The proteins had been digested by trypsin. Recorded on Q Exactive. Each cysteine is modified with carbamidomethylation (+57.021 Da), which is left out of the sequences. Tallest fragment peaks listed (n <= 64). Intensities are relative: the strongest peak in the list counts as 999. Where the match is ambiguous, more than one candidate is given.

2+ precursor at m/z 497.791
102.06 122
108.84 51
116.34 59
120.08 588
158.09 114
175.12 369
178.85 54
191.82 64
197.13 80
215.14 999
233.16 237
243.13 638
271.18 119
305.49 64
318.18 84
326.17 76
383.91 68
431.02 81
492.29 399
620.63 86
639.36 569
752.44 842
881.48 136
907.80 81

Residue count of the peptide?
8 residues long.

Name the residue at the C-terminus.
Arginine (R).

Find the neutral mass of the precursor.
In daltons, 993.567, from (m/z − 1.00728) × 2.

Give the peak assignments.
mz,ion
215.14,a2
752.44,y6
243.13,b2
120.08,immonium F
639.36,y5
492.29,y4
175.12,y1
881.48,y7
102.06,immonium E
271.18,y2-NH3
158.09,y1-NH3
318.18,int(LFG)

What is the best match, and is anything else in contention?
LELFGFLR [firm, 99%]